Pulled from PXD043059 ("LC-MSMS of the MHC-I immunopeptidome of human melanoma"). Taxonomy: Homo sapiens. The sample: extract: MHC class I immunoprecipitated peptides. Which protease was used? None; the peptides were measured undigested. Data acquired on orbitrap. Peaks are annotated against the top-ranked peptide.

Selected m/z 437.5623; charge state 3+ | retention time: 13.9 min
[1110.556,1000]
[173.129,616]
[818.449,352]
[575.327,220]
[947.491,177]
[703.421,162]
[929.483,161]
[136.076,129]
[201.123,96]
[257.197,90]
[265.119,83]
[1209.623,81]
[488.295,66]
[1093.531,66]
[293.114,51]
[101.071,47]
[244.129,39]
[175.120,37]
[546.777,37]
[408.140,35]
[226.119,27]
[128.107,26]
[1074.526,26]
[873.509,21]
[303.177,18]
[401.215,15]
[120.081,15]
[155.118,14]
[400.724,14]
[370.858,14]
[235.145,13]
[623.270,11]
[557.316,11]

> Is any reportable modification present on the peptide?
No, none.

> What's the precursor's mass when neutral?
Result 1309.665 Da; calc: (m/z − 1.00728) × 3.

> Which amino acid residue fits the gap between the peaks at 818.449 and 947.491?
The observed gap, 129.042, agrees with the residue mass of glutamate (E), 129.043.

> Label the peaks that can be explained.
{"y1 +R": 175.120, "y2 +Q": 303.177, "y4 +GK": 488.295, "y5 +S": 575.327, "y6 +K": 703.421, "y7 +D": 818.449, "y8 +E": 947.491, "y9 +Y": 1110.556, "y9 3+": 370.858, "y10 +V": 1209.623, "b2 +TV": 201.123, "y5-H2O": 557.316, "y7-H2O 2+": 400.724, "y7-NH3 2+": 401.215, "y8-H2O": 929.483, "y9-NH3": 1093.531, "y9-H2O 2+": 546.777, "a2": 173.129, "int. DK": 244.129, "int. YE-CO": 265.119, "int. YE": 293.114, "int. YED": 408.140, "imm. Q": 101.071, "imm. Y": 136.076}

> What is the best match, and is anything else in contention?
{"TVYEDKSGKQR": "99%"}